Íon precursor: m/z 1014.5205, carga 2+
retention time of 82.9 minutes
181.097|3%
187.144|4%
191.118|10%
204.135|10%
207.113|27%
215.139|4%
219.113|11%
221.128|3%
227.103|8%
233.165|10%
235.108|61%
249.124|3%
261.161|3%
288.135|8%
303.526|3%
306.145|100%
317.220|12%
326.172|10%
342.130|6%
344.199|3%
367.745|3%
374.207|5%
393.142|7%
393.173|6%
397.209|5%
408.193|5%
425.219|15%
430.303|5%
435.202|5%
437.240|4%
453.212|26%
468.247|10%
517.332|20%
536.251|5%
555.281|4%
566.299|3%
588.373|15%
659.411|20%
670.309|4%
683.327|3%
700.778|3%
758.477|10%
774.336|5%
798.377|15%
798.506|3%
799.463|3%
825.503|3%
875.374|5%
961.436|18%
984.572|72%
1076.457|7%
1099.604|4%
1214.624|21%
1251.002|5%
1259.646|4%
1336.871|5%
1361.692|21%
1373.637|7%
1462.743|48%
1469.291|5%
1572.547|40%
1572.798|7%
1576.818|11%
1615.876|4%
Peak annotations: {"204.135": "y(2)", "317.220": "y(3)", "430.303": "y(4)", "517.332": "y(5)", "588.373": "y(6)", "659.411": "y(7)", "758.477": "y(8)", "984.572": "y(10)", "1099.604": "y(11)", "1214.624": "y(12)", "1361.692": "y(13)", "1462.743": "y(14)", "235.108": "b(2)", "306.145": "b(3)", "453.212": "b(4)", "566.299": "b(5)", "288.135": "b(3)-H2O", "435.202": "b(4)-H2O", "207.113": "a(2)", "425.219": "a(4)", "187.144": "int(IT-CO)", "191.118": "int(FA-CO)", "215.139": "int(IT)", "219.113": "int(FA)", "221.128": "int(TF-CO)", "227.103": "int(PE)", "233.165": "int(FI-CO)", "249.124": "int(TF)", "261.161": "int(FI)", "326.172": "int(PEV)", "342.130": "int(DPE)", "397.209": "int(PEVA)", "468.247": "int(PEVAA)", "555.281": "int(PEVAAS)"}
Ranked matches: {"SFAFITFDDPEVAASLLGK": "99%"}
Mods: none
Monoisotopic mass: 2027.0252 Da
Precursor mass error: +0.6 ppm
Matched intensity: 75%
Backbone bonds with an ion: 15 of 18
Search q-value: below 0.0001
Neutral mass: 2027.026 Da
Order not shown by the fragments: S1-F2, P10-E11, G18-K19

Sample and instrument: Source organism: Schistosoma mansoni. Proteolytic enzyme: trypsin.